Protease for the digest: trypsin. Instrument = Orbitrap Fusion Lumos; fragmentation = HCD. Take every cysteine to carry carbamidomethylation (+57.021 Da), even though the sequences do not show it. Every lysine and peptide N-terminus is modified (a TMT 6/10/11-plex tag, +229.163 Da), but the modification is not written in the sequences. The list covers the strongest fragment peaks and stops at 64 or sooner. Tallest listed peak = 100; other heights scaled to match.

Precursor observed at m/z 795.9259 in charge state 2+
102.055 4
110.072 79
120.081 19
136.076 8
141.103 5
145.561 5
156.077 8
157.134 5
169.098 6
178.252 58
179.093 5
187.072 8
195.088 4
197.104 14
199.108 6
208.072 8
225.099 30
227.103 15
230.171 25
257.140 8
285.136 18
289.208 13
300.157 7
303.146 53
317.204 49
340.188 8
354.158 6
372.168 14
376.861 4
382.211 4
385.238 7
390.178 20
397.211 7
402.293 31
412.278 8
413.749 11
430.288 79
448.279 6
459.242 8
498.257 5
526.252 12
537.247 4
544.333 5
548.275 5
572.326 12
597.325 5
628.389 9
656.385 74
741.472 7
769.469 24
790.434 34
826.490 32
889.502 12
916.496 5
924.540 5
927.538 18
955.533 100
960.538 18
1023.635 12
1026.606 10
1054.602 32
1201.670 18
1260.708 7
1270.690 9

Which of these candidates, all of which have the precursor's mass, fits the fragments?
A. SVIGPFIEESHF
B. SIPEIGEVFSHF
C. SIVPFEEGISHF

It's B: SIPEIGEVFSHF. The matched b and y ions number 4 for A, 11 for B and 5 for C.

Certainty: high
Peak assignments: 102.055 -> imm E, 110.072 -> imm H, 120.081 -> imm F, 187.072 -> int. GE, 197.104 -> int. SH-CO, 199.108 -> int. PE-CO, 225.099 -> int. SH, 227.103 -> int. PE, 230.171 -> tag ion, 285.136 -> y2-H2O, 289.208 -> a1, 300.157 -> int. EIG, 303.146 -> y2, 317.204 -> b1, 340.188 -> int. IPE, 372.168 -> y3-H2O, 390.178 -> y3, 397.211 -> int. PEIG, 402.293 -> a2, 412.278 -> b2-H2O, 430.288 -> b2, 526.252 -> int. PEIGE, 537.247 -> y4, 628.389 -> a4, 656.385 -> b4, 741.472 -> a5, 769.469 -> b5, 826.490 -> b6, 927.538 -> a7, 955.533 -> b7, 1026.606 -> a8, 1054.602 -> b8, 1201.670 -> b9, 1270.690 -> b10-H2O